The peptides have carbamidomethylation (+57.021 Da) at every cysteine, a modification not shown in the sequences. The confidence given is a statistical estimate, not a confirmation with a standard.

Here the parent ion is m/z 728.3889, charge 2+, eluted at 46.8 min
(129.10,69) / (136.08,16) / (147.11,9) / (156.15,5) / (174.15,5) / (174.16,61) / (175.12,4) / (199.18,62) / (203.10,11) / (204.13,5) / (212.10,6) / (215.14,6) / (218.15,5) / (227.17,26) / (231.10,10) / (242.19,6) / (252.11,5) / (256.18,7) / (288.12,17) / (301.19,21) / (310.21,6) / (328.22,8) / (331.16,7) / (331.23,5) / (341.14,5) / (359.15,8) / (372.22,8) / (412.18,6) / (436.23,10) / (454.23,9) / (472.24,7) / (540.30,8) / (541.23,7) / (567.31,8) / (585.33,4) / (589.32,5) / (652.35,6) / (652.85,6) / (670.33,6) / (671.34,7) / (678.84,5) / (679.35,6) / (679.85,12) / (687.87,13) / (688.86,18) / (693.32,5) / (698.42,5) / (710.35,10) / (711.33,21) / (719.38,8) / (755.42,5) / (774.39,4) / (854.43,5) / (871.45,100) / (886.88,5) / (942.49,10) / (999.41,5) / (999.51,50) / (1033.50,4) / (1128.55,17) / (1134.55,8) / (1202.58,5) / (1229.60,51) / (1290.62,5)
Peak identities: 129.10 (y1-H2O+), 147.11 (y1+), 199.18 (a2+), 203.10 (internal-TE-CO), 212.10 (internal-PN), 215.14 (internal-IT), 218.15 (y2+), 227.17 (b2+), 231.10 (internal-TE), 288.12 (internal-TEG), 310.21 (b3-H2O+), 328.22 (b3+), 331.23 (y3+), 359.15 (internal-TEGA), 412.18 (internal-PNAE), 436.23 (y8++), 541.23 (internal-PNAEE), 567.31 (b6-H2O+), 589.32 (y5+), 719.38 (prec-H2O++), 774.39 (y7+), 854.43 (y8-NH3+), 871.45 (y8+), 942.49 (y9+), 999.51 (y10+), 1128.55 (y11+), 1229.60 (y12+)
Interpretation: LITEGAPNAEEIAK (99%)
Calculated monoisotopic mass: 1454.7617 Da
Mass error: +1.1 ppm
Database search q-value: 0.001
Organism: Candida albicans
Precursor neutral mass: 1454.763 Da
Order not fixed by the main ion series: N8-A9

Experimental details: The sample was prepared from Candida albicans. Recorded for this sample: strain: SC5314; material: biofilm-derived extracellular vesicles; medium: RPMI 1640 with HEPES; time: 48 h biofilm growth. Proteins were subjected to digestion with trypsin. Instrument used: Q Exactive HF.